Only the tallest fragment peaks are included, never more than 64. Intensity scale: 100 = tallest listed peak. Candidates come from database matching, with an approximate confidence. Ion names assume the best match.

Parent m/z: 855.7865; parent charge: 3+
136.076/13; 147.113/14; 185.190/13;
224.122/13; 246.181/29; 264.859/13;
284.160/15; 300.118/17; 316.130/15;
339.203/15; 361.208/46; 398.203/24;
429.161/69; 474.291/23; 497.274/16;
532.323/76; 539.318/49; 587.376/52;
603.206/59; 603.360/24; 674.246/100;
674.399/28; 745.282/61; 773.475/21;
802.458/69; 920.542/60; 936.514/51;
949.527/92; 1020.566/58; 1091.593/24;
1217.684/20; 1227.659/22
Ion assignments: {"y(1)": 147.113, "y(2)": 246.181, "y(3)": 361.208, "y(4)": 474.291, "y(5)": 587.376, "y(7)": 773.475, "y(8)": 920.542, "y(11)": 1227.659, "b(6)": 539.318, "b(10)": 936.514, "PSV internal": 284.160, "PTAQ internal": 398.203, "PTAQV internal": 497.274, "Y immonium": 136.076}
Hits:
* APSVALPTAQVSTDSGYFSVLLDVK - 90%
PTMs: none
Molecular formula: C116H185N27O38
Calculated monoisotopic mass: 2564.3374 Da
Mass error: +0.1 ppm
Explained intensity: 36%
Bonds covered: 10 of 24
Organism: Mus musculus
Measured neutral mass: 2564.338 Da
Stretches of unproven order: A1-L6, P7-Q10, V11-D14, S15-Y17, S19-V20

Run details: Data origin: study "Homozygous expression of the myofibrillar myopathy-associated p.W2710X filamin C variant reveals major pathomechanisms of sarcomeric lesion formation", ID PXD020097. Derived from Mus musculus. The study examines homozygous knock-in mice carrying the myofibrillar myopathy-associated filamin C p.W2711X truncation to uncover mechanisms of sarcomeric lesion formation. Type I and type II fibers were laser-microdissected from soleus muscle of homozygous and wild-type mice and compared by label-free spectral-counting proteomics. Conditions of this sample: material: soleus muscle fiber sarcoplasm, laser-microdissected; extract: tryptic digest. Enzyme: trypsin. Spectra were acquired on Q Exactive.